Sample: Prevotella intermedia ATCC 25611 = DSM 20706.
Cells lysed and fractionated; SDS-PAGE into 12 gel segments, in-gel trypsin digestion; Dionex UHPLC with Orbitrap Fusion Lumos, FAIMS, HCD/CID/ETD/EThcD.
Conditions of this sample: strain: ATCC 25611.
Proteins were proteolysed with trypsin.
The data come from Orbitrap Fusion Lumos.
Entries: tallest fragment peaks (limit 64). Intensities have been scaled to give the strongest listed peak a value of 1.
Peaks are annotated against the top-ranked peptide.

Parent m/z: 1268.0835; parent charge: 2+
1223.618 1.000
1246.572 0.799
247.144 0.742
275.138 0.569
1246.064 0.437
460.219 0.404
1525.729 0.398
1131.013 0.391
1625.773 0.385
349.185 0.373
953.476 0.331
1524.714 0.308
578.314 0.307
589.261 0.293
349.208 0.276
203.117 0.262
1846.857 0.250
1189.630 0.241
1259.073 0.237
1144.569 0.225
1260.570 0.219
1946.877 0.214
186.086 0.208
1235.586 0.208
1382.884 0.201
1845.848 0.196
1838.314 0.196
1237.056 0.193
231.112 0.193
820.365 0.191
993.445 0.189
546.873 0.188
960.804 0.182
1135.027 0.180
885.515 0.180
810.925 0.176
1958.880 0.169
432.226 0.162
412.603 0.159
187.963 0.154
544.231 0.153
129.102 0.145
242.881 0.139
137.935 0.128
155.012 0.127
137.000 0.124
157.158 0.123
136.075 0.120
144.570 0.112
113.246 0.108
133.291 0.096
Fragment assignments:
* 349.208 = y3
* 578.314 = y5
* 953.476 = y8
* 1223.618 = y10
* 1524.714 = y12
* 1625.773 = y13
* 1845.848 = y15
* 1131.013 = y19++
* 275.138 = b2
* 460.219 = b4
* 589.261 = b5
* 129.102 = y1-H2O
* 247.144 = a2
* 432.226 = a4
* 1259.073 = precursor-H2O++
* 186.086 = GQ internal
* 136.075 = imm(Y)
* 1525.729 = y12 M+1
* 1846.857 = y15 M+1
Match: (+26.02)-TFGQETGYTWDNRPMFTQTTK [85%]
PTMs: an acetaldehyde adduct on the N-terminus
Precursor mass error: -0.5 ppm
Precursor neutral mass: 2534.152 Da